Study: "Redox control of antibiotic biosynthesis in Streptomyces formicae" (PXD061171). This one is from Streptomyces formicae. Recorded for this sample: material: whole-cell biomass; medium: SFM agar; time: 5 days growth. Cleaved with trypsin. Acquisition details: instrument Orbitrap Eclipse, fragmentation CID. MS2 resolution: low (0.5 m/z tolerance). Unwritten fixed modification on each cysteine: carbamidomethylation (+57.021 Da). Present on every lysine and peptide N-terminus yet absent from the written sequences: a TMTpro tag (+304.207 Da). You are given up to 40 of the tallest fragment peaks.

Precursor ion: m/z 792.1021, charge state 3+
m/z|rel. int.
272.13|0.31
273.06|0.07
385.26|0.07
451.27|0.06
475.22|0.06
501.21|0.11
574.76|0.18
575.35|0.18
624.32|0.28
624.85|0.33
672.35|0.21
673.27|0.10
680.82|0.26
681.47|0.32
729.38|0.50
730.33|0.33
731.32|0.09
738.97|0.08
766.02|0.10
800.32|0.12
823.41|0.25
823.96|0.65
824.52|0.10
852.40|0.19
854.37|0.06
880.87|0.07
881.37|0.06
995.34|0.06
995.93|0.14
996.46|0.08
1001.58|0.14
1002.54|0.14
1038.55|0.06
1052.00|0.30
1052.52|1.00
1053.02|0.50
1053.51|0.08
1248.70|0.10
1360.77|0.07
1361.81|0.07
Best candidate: GLVDAQIFVIDVAGGDDIPR
Match confidence: good, 90%
Molecular formula: C100[13C]7H173N25[15N]2O33 | Monoisotopic mass: 2373.2865 Da | Backbone bonds with an ion: 10 of 19 | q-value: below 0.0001 | From protein: Urease accessory protein UreG (ureG, A0ABY3WSW3) | Organism: Streptomyces formicae | Observed mass: 2373.284 Da | Residues the ladder does not order: G1-L2, V3-I7, D11-V12, G15-D17, P19-R20
Peak identities: 272.13 [y2]; 385.26 [y3]; 475.22 [b2]; 501.21 [b7^2+]; 574.76 [b8^2+]; 624.32 [b9^2+]; 672.35 [y6]; 673.27 [y6 13C]; 680.82 [b10^2+]; 729.38 [y7]; 800.32 [y8]; 823.96 [b13^2+]; 852.40 [b14^2+]; 881.37 [y9-H2O]; 995.93 [b17^2+]; 996.46 [y10-H2O]; 1001.58 [b7]; 1052.52 [b18^2+]; 1360.77 [b10]; 1361.81 [b10 13C]